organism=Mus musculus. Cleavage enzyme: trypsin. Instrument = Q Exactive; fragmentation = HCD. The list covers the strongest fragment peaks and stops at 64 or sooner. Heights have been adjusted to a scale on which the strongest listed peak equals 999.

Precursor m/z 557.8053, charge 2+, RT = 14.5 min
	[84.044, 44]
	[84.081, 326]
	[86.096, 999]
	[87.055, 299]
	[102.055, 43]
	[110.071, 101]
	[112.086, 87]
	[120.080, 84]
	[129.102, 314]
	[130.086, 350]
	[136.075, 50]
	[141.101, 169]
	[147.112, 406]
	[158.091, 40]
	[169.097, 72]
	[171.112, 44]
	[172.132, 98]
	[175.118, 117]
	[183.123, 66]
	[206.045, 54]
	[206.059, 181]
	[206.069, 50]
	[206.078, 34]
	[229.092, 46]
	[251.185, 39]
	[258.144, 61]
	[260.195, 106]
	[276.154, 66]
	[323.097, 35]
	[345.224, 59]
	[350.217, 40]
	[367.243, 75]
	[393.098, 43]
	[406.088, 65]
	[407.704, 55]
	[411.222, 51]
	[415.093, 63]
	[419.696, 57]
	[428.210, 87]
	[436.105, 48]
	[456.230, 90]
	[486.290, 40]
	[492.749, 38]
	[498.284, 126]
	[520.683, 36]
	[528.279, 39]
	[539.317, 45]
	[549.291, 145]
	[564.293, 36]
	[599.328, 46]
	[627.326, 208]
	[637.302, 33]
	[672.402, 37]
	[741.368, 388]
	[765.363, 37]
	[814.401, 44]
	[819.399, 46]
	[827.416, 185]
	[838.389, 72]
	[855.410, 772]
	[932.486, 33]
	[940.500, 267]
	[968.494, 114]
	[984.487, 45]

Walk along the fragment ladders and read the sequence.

Precursor (2+) at m/z 557.8053: neutral mass 1113.596 Da.

y-ion ladder, read starting at the C-terminus, from H2O plus a proton (19.018):
y1 147.112: +128.094 = K
y2 260.195: +113.083 = L/I
y 819.399: +559.204 = a stretch that the mass alone does not identify
y 932.486: +113.087 = L/I
Last y ion to MH+: 182.12 = R with the terminal +26.02

b ions in order from the N-terminus, measured from a proton (1.007):
b1 183.123: +182.116 = R with the terminal +26.02
b3 367.243: +184.120 = perhaps A + L/I (order unknown)
b4 498.284: +131.041 = M
b5 627.326: +129.042 = E
b6 741.368: +114.042 = N
b7 855.410: +114.042 = N
b8 968.494: +113.084 = L/I
Remainder from the last b ion to MH+ minus water: 128.10 = K

The complement of y 819.399 lies 71.03 from b 367.243: A

The matched sequence, (+26)-RLAMENNIK, has a theoretical mass of 1113.596 Da. Note that the steps do not separate L from I.

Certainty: 85%
Ions assigned: 84.04 imm. E-H2O | 84.08 imm. K-NH3 | 86.10 imm. L/I | 87.06 imm. N | 102.06 imm. E | 112.09 imm. R-NH3 | 129.10 y1-H2O+ | 130.09 y1-NH3+ | 147.11 y1+ | 183.12 b1+ | 229.09 int NN | 260.20 y2+ | 350.22 b3-NH3+ | 367.24 b3+ | 419.70 b7-NH3++ | 428.21 b7++ | 498.28 b4+ | 549.29 parent-NH3++ | 599.33 a5+ | 627.33 b5+ | 741.37 b6+ | 819.40 y7+ | 827.42 a7+ | 838.39 b7-NH3+ | 855.41 b7+ | 932.49 y8+ | 940.50 a8+ | 968.49 b8+